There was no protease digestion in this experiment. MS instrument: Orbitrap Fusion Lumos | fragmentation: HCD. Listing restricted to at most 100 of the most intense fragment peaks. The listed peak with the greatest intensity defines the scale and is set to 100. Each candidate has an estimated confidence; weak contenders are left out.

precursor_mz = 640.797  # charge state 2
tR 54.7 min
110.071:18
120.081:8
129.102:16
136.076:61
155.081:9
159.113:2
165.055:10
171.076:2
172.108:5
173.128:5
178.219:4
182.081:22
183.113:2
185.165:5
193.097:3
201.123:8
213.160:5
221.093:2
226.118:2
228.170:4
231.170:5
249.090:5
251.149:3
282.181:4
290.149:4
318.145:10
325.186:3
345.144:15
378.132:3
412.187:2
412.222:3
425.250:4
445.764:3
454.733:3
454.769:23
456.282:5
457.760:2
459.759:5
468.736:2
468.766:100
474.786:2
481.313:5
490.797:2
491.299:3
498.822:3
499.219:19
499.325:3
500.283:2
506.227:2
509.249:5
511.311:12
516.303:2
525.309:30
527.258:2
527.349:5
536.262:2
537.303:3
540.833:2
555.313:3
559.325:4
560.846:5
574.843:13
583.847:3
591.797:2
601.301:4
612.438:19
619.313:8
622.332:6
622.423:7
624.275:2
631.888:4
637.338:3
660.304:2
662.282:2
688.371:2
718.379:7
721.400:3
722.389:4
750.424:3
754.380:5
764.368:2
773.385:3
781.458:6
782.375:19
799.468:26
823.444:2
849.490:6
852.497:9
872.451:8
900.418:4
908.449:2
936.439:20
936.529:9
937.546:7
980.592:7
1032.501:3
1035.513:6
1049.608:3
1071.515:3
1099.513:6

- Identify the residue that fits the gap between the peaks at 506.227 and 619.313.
  The step is 113.086; leucine or isoleucine (L/I) has residue mass 113.084 and matches it.

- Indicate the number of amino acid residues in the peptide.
  It contains 10 residues.

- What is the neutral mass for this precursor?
  M = (m/z − 1.00728) × 2 = 1279.579 Da.

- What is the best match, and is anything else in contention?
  {"M(ox)TEKLYPGYY": 0.99}

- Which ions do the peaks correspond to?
  136.076 [imm. Y], 182.081 [y1], 221.093 [a2], 249.090 [b2], 318.145 [int YPG], 345.144 [y2], 378.132 [b3], 499.219 [y4], 506.227 [b4], 555.313 [b5-CH4SO], 601.301 [b5-H2O], 619.313 [b5], 662.282 [y5], 718.379 [b6-CH4SO], 754.380 [a6], 764.368 [b6-H2O], 782.375 [b6], 872.451 [b8-CH4SO], 1032.501 [y8], 1035.513 [b9-CH4SO], 1071.515 [a9], 1099.513 [b9]
Likely co-fragmented peptide: LSVKAQTAHIVL [z=2] - 201.123 [b2], 231.170 [y2], 481.313 [y4], 499.325 [b5], 781.458 [y7], 799.468 [b8], 852.497 [y8], 936.529 [b9], 980.592 [y9], 1049.608 [b10]